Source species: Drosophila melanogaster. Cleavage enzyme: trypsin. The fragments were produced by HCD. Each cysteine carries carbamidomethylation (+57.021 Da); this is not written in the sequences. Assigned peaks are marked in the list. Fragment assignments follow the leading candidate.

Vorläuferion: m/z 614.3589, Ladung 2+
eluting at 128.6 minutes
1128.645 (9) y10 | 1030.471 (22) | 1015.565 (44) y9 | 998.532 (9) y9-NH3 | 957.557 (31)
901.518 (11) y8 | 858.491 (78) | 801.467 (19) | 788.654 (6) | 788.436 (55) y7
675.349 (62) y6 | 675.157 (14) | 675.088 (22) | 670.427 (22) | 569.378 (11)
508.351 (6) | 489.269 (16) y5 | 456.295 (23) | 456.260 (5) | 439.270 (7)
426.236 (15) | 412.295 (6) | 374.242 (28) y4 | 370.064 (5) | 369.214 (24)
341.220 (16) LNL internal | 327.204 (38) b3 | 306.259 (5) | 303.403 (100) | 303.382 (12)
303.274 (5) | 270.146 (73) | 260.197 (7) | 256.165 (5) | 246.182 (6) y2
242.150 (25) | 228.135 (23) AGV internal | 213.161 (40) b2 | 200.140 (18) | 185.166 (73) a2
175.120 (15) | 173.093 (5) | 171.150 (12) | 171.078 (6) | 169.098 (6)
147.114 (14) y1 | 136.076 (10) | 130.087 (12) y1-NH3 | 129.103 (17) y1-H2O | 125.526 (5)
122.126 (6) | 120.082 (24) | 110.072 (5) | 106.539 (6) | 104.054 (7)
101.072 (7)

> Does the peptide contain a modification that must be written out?
No modification to report.

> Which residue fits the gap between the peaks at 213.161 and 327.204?
The two peaks differ by 114.043; this matches asparagine (N), residue mass 114.043.

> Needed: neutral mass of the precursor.
It comes to 1226.703 Da, via (m/z − 1.00728) × 2.

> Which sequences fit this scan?
VLNLLWDAGVK
Confidence: very high
Close rivals: none found